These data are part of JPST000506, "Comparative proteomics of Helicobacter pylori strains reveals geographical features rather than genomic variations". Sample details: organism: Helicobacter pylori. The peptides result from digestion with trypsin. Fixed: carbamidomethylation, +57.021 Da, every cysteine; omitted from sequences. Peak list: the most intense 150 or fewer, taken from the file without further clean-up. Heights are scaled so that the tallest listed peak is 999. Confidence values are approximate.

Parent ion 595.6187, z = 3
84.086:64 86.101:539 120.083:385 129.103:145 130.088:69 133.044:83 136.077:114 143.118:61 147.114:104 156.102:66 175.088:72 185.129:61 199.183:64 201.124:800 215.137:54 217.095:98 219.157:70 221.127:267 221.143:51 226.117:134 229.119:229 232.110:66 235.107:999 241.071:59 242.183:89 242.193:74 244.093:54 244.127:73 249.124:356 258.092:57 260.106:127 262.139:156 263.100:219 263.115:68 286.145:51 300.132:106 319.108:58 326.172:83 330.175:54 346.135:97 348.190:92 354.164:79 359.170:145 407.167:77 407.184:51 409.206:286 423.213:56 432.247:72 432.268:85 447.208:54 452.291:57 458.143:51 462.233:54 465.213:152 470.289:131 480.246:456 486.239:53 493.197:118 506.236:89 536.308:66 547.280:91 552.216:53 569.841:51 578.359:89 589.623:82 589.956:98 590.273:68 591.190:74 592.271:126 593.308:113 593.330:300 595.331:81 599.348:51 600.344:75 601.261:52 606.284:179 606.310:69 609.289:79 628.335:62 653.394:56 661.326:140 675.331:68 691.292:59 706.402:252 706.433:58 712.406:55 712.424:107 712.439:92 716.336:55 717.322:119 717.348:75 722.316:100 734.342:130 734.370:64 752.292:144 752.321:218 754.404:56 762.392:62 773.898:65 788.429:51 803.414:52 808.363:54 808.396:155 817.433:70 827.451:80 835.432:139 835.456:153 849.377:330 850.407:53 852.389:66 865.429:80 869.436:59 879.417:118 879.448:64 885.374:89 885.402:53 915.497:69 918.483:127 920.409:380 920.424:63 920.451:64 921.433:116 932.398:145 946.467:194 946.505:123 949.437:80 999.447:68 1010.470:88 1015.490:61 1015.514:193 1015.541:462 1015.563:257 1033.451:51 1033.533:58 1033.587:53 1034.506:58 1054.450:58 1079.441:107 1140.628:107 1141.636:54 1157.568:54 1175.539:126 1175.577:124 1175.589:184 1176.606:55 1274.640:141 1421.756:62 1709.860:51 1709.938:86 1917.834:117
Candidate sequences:
1. DFTFVCPT(-18.01)EIIAFDK: 90%
Modifications: dehydration on T8 | Molecular formula: C84H121N17O24S | Intensity explained: 34% | Backbone bonds with an ion: 13 of 14 | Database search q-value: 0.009 | Source protein: Alkyl hydroperoxide reductase C (ahpC, P21762) | Protein positions: 44-58 | Species: Helicobacter pylori
Assigned peaks:
mz,ion
120.083,imm(F)
129.103,y1-H2O+
130.088,y1-NH3+
133.044,imm(C(cam))
147.114,y1+
232.110,y4-NH3++
235.107,a2+
244.127,y2-H2O+
262.139,y2+
263.100,b2+
326.172,internal T(-18.01)EI
346.135,b3-H2O+
348.190,internal TFV
409.206,y3+
462.233,y4-H2O+
480.246,y4+
493.197,b4-H2O+
536.308,internal PT(-18.01)EII
589.623,precursor-H2O+++
589.956,precursor-NH3+++
592.271,b5-H2O+
593.330,y5+
706.402,y6+
752.321,b6-H2O+
817.433,y7-H2O+
835.432,y14++
835.456,y7+
918.483,y8+
932.398,b8-H2O+
1015.541,y9+
1079.441,b9+
1157.568,y10-H2O+
1175.577,y10+
1274.640,y11+